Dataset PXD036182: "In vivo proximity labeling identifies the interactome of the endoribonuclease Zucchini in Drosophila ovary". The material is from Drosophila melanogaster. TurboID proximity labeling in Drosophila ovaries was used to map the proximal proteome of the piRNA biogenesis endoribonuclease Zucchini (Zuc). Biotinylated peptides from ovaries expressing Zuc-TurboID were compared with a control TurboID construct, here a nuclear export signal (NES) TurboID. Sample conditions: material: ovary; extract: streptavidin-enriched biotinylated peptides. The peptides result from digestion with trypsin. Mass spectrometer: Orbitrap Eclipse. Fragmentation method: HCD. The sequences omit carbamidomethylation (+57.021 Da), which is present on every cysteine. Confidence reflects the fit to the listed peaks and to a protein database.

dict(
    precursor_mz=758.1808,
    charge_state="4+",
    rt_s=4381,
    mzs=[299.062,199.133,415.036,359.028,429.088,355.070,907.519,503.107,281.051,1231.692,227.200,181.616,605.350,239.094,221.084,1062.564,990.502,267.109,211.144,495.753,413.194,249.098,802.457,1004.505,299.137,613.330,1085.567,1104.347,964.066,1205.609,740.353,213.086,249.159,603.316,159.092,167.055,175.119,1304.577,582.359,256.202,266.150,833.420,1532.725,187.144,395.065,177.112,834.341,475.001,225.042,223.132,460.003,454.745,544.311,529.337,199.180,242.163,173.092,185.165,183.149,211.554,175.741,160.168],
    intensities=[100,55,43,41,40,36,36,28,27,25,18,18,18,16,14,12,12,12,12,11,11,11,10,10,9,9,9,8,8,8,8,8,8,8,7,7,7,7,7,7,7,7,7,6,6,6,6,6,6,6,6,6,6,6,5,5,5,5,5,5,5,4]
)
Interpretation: EHPSNILQALLPLVKPSRPVVVFSTCK [60%]
Neutral mass: 3028.694 Da
Fragment annotation:
249.098  b2-H2O
267.109  b2
495.753  b9²⁺
605.350  y16³⁺
802.457  y14²⁺
907.519  y16²⁺
964.066  y17²⁺
990.502  b9
1085.567  b10-H2O